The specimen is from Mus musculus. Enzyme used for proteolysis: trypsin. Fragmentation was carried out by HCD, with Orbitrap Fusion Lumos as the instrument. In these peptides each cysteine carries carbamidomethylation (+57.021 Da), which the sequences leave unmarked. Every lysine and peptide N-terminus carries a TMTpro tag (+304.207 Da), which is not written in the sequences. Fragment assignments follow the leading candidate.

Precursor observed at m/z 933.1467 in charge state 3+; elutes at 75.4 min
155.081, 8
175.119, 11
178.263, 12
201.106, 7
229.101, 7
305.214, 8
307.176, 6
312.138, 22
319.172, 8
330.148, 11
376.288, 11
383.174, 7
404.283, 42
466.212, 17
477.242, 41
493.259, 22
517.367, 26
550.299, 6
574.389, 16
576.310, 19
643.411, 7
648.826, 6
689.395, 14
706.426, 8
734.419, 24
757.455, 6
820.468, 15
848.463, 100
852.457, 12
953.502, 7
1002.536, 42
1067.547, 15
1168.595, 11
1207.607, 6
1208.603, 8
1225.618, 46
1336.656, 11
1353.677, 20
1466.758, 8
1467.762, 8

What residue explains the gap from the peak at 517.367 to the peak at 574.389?
Gap 57.022: glycine (G), residue mass 57.021.

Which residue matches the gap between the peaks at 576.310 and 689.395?
The gap amounts to 113.085; the matching residue is leucine or isoleucine (L/I) at residue mass 113.084.

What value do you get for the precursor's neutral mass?
2796.418 Da, which is the difference m/z − 1.00728 multiplied by 3.

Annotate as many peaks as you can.
155.081 → int PG
175.119 → y1
201.106 → int PM-CO
229.101 → int PM
305.214 → intact tag
312.138 → int PMT-H2O
319.172 → y3
330.148 → int PMT
376.288 → a1
383.174 → int PGPM
404.283 → b1
477.242 → y5
517.367 → b2
574.389 → b3
576.310 → y6
689.395 → y7
706.426 → a4
734.419 → b4
820.468 → a5
848.463 → b5
852.457 → y8
953.502 → y9
1002.536 → b7
1067.547 → y10
1168.595 → y11
1207.607 → y12-H2O
1208.603 → y12-H2O iso1
1225.618 → y12
1336.656 → y13-NH3
1353.677 → y13
1466.758 → y14
1467.762 → y14 iso1

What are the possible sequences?
VLGCNPGPMTLQGTNTYLVGTGSR
Confidence: very high